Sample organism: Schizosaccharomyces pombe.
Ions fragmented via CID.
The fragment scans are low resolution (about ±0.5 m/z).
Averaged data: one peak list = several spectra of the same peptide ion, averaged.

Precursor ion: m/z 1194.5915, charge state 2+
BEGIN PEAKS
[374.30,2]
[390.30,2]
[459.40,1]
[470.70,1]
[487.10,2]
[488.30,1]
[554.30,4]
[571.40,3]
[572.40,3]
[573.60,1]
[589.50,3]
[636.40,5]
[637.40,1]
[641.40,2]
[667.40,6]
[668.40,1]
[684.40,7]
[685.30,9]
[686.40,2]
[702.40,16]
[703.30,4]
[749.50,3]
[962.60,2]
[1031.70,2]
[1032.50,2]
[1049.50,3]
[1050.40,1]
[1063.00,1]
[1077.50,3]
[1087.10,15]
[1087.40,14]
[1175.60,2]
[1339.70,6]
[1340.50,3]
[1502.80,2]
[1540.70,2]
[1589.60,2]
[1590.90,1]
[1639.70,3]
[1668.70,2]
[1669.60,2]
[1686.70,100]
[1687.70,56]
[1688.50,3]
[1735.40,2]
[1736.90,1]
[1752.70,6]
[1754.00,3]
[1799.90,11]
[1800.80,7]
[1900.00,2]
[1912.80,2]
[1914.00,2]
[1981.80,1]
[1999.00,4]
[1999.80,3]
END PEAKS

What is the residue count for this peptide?
The peptide is 20 residues long.

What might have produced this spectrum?
TNPYLIPSYFDDNVIFVNEK, high, 99%

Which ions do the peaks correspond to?
mz,ion
1686.70,y14
1687.70,y14 M+1
702.40,b6
1087.10,y18^2
1799.90,y15
685.30,b6-17
1800.80,y15 M+1
684.40,b6-18
1339.70,y11
1752.70,b15
636.40,y5
1999.00,b17
703.30,b6 M+1
1999.80,b17 M+1
572.40,b5-17
749.50,y6
589.50,b5
571.40,b5-18
1340.50,y11 M+1
1639.70,b14
1049.50,b9
1077.50,y9
962.60,y8
1912.80,y16
1669.60,y14-18 M+1
1175.60,y10-17
1589.60,y13
1914.00,y16 M+1
1668.70,y14-18
686.40,b6-17 M+1
1900.00,b16
390.30,y3
1540.70,b13
1032.50,b9-17
573.60,b5-17 M+1
637.40,y5 M+1
1050.40,b9 M+1

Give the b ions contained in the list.
b5, b6, b9, b13, b14, b15, b16 and b17.

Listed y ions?
y3, y5, y6, y8, y9, y11, y13, y14, y15, y16 and y18.

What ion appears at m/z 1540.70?
m/z 1540.70 represents b13, namely the first 13 residues (TNPYLIPSYFDDN), charge 1+.